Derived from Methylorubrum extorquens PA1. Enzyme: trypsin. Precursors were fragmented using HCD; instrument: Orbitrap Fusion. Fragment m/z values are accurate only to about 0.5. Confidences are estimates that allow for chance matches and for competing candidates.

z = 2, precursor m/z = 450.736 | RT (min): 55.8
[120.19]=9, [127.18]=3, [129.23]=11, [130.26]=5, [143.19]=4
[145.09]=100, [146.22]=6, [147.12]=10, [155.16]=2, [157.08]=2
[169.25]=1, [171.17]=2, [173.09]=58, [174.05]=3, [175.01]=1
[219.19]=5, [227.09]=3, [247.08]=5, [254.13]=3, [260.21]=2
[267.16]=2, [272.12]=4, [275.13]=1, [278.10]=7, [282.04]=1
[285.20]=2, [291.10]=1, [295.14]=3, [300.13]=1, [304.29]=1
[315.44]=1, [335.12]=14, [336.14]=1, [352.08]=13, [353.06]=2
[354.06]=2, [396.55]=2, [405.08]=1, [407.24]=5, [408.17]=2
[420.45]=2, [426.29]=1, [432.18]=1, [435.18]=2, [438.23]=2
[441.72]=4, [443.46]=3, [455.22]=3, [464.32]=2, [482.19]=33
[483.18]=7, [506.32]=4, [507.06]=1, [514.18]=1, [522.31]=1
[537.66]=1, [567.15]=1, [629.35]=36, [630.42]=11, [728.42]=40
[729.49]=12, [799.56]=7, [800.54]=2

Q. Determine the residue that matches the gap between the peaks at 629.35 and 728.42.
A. The spacing comes out at 99.07. That corresponds to valine (V), residue mass 99.07.

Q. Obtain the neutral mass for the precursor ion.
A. 899.457 Da, which is the difference m/z − 1.00728 multiplied by 2.

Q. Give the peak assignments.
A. 145.09 -> a2, 173.09 -> b2, 728.42 -> y6, 629.35 -> y5, 482.19 -> y4, 335.12 -> y3, 729.49 -> y6+i, 129.23 -> y1-H2O, 630.42 -> y5+i, 147.12 -> y1, 120.19 -> imm. F, 799.56 -> y7, 278.10 -> y2, 483.18 -> y4+i, 272.12 -> b3, 441.72 -> precursor-H2O^2, 254.13 -> b3-H2O, 155.16 -> b2-H2O, 800.54 -> y7+i

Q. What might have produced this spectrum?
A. TAVFFGMK (prob. 99%)

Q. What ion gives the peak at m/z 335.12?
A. That's y3 at m/z 335.12, in other words the last 3 residues (GMK), charge 1+.

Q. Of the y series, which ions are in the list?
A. y1, y2, y3, y4, y5, y6 and y7.